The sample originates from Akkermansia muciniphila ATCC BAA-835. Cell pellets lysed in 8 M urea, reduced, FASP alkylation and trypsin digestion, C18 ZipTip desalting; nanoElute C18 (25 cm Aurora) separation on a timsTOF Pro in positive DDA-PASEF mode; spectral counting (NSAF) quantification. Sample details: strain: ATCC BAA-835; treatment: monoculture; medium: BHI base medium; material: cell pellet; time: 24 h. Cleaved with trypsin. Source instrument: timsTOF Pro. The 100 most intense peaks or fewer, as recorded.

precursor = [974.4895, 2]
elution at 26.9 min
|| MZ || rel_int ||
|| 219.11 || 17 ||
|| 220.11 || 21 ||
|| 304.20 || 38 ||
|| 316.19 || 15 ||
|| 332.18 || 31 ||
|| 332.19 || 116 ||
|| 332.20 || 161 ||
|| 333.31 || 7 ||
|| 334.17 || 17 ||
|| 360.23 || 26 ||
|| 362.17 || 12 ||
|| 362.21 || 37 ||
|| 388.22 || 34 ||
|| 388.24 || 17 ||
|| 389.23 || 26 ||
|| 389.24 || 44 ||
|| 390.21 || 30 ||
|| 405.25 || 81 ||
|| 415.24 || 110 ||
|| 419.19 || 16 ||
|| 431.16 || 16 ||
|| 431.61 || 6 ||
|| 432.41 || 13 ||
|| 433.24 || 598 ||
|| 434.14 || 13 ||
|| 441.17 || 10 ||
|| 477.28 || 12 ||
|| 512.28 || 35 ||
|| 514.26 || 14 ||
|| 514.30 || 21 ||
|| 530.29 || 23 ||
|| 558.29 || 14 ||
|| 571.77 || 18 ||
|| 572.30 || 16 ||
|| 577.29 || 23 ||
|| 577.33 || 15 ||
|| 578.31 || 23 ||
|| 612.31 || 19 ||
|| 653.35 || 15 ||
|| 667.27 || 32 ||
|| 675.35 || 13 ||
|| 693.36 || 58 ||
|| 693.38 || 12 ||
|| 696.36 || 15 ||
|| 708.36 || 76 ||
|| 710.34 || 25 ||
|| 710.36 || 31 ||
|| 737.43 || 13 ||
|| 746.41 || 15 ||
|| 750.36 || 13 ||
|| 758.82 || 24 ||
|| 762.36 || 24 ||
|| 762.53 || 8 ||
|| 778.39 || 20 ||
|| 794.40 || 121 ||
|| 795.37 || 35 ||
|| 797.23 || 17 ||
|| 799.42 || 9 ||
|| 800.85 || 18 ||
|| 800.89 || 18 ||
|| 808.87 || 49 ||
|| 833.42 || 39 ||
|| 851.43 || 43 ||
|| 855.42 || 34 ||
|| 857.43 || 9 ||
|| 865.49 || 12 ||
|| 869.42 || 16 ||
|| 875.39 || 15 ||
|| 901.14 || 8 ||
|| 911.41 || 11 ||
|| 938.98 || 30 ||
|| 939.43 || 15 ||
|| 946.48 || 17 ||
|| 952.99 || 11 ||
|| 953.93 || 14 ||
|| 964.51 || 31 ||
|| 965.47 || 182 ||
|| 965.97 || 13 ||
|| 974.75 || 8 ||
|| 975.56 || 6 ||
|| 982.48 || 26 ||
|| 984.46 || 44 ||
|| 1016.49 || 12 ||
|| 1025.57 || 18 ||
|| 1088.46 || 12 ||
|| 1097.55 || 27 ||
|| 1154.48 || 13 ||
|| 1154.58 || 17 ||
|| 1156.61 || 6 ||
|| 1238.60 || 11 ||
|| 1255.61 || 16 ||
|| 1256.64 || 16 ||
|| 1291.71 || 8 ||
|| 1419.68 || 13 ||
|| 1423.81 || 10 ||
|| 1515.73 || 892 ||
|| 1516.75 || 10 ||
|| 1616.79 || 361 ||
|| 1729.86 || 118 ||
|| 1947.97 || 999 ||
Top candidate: AFITPYTGIEFMTSELK (very high)
Modifications: none
Formula: C91H138N18O27S
Monoisotopic mass: 1946.9700 Da
Error: -2.8 ppm
Explained intensity: 78%
Bonds covered: 13 of 16
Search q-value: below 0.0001
Source protein: Outer membrane autotransporter barrel domain protein (Amuc_0687, B2UPY9)
Protein positions: 907-923
Protein's organism: Akkermansia muciniphila
Neutral mass: 1946.964 Da
Residues the ladder does not order: T13-S14, E15-K17
Marked peaks:
y3	389.24
y5	577.33
y6	708.36
y7	855.42
y8	984.46
y9	1097.55
y10	1154.58
y11	1255.61
y13	1515.73
y14	1616.79
y15	1729.86
y16(2+)	938.98
b2	219.11
b3	332.20
b4	433.24
b5	530.29
b6	693.36
b7	794.40
b8	851.43
b9	964.51
y11-NH3	1238.60
b4-H2O	415.24
b5-H2O	512.28
b6-H2O	675.35
b8-H2O	833.42
a3	304.20
a4	405.25
prec-H2O(2+)	965.47
prec	1947.97
int TPY	362.17
int FIT	362.21
int PYTG	419.19
prec-H2O(2+) isotope	965.97